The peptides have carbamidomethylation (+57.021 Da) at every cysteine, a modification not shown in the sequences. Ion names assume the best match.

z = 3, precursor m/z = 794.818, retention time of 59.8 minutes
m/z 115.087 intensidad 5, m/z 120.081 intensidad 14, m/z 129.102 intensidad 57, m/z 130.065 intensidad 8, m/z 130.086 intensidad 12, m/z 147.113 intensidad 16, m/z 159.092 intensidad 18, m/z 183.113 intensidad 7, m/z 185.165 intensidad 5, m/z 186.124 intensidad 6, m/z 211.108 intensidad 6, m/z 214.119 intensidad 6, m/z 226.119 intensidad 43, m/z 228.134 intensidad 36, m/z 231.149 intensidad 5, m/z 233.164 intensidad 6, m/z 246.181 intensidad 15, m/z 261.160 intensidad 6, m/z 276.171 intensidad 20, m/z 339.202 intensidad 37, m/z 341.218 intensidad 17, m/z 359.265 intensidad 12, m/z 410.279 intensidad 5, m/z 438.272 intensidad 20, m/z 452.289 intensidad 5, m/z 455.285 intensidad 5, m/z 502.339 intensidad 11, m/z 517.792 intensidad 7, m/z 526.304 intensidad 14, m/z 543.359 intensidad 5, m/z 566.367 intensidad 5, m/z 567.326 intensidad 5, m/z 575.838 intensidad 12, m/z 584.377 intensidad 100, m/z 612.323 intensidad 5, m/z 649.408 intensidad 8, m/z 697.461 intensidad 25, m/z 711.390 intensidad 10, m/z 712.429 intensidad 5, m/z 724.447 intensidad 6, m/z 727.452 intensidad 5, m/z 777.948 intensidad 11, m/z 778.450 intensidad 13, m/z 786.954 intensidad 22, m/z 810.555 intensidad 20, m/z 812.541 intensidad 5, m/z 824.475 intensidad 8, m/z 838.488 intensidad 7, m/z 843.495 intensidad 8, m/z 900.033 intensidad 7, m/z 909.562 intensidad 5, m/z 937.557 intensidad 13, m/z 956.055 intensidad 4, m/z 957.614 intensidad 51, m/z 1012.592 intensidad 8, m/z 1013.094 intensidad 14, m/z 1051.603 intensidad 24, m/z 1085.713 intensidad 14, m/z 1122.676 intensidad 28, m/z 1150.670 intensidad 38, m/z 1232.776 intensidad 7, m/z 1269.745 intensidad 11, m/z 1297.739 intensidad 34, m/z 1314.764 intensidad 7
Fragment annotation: 147.113 [y1], 246.181 [y2], 359.265 [y3], 584.377 [y5], 697.461 [y6], 957.614 [y8], 1085.713 [y9], 543.359 [y9^2], 1232.776 [y10], 228.134 [b2], 341.218 [b3], 724.447 [b6], 838.488 [b7], 937.557 [b8], 1051.603 [b9], 526.304 [b9^2], 1150.670 [b10], 575.838 [b10^2], 1297.739 [b11], 786.954 [b13^2], 843.495 [b14^2], 900.033 [b15^2], 1012.592 [b17^2], 129.102 [y1-18], 130.086 [y1-17], 211.108 [b2-17], 517.792 [b9-17^2], 567.326 [b10-17^2], 777.948 [b13-18^2], 909.562 [a8], 1122.676 [a10], 1269.745 [a11], 186.124 [internal-NV-28], 214.119 [internal-NV], 226.119 [internal-PQ], 233.164 [internal-FI-28], 261.160 [internal-FI], 276.171 [internal-FK], 339.202 [internal-IPQ], 438.272 [internal-PQIV], 452.289 [internal-IIPQ], 502.339 [internal-KFII], 120.081 [immonium F], 778.450 [b13-18^2 iso1], 1013.094 [b17^2 iso1]
Hits:
- LNLVQRNVNVFKFIIPQIVK (near certain, 99%)
PTMs: none | Molecular formula: C113H188N30O26 | Share of listed intensity explained: 86% | Backbone bonds with an ion: 15 of 19 | Protein's organism: Homo sapiens

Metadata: Organism of origin: Homo sapiens. Proteins were cut into peptides with trypsin. Spectra were acquired by HCD fragmentation.